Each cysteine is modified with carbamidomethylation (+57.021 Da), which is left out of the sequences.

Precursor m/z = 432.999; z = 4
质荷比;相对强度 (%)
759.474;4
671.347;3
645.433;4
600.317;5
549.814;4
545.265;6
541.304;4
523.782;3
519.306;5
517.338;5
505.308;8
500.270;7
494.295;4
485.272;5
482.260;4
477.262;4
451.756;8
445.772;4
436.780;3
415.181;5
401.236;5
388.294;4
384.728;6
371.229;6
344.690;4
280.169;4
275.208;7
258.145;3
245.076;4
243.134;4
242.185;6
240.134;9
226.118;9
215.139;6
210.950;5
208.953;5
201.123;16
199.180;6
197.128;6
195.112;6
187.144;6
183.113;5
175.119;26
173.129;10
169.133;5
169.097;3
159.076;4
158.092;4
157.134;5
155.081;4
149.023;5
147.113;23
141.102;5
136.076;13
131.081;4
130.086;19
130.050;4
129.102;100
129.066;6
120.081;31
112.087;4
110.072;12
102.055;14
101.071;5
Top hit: IKEELEDLNKEIKK (99%)
Molecular formula: C76H133N19O26 | Bonds covered: 11 of 13 | Observed mass: 1727.967 Da | Residues the ladder does not order: I1-K2, L5-E6
Fragment assignments: Imm-E 102.055, y1-H2O 129.102, y1-NH3 130.086, y1 147.113, b2 242.185, y2 275.208, b3 371.229, y3 388.294, y7²⁺ 436.780, b4-H2O 482.260, y8²⁺ 494.295, b4 500.270, y4 517.338, y9-H2O²⁺ 549.814, y5 645.433, b11²⁺ 671.347, y6 759.474

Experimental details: The origin of the sample is Homo sapiens. Sample details: material: primary fibroblasts; treatment: untreated control; extract: cytoplasmic fraction; method: LC-MS/MS data-dependent, Q Exactive, label-free. Proteins were proteolysed with trypsin. How were the ions fragmented? By HCD.